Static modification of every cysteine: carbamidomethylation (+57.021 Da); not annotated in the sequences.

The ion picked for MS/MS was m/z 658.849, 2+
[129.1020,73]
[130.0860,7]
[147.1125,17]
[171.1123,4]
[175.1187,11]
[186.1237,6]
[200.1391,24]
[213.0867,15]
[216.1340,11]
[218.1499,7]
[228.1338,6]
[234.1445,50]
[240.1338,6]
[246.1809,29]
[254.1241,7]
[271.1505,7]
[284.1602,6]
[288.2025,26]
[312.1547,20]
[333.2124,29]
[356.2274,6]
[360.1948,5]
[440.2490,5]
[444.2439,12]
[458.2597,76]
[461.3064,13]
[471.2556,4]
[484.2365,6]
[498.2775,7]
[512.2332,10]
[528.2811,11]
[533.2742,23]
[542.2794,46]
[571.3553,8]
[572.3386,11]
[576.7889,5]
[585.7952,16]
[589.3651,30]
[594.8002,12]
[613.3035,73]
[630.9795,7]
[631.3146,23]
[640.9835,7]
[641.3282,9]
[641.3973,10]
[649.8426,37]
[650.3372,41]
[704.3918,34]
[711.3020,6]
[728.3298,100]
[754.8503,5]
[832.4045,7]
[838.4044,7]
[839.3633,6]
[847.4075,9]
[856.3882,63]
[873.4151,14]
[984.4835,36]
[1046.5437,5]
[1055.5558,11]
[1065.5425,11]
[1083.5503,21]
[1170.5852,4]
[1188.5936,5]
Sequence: NRINDN[+0.9840]QKVSK (confidence 99%)
Theoretical neutral mass: 1315.6844 Da
Explained intensity: 70%
Backbone bonds with an ion: 8 of 10
Organism: Homo sapiens
Measured neutral mass: 1315.683 Da
Stretches of unproven order: N1-R2, I3-N4
Peak labels: 129.1020 y1-H2O, 130.0860 y1-NH3, 147.1125 y1, 200.1391 int(IN-CO), 216.1340 y2-H2O, 228.1338 int(IN), 234.1445 y2, 254.1241 b2-NH3, 271.1505 b2, 333.2124 y3, 356.2274 int(QKV), 461.3064 y4, 471.2556 int(N[+0.9840]QKV), 484.2365 b8-NH3++, 498.2775 b4, 533.2742 b9-H2O++, 542.2794 b9++, 571.3553 y5-H2O, 572.3386 y5-NH3, 576.7889 b10-H2O++, 585.7952 b10++, 589.3651 y5, 613.3035 b5, 649.8426 precursor-H2O++, 650.3372 precursor-NH3++, 704.3918 y6, 711.3020 b6-NH3, 728.3298 b6, 839.3633 b7-NH3, 856.3882 b7, 984.4835 b8, 1046.5437 y9, 1055.5558 a9, 1065.5425 b9-H2O, 1083.5503 b9, 1170.5852 b10

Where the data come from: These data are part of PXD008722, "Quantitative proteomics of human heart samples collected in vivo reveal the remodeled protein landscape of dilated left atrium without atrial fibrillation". Organism: Homo sapiens. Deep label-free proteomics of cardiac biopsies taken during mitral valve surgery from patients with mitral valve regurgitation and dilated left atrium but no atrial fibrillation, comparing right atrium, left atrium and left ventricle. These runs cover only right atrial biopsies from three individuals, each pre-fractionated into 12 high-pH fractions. Experimental condition: material: right atrium biopsy; clinical group: mitral valve regurgitation; fraction: 3. Protease for the digest: trypsin. Run on Q Exactive, fragmented with HCD.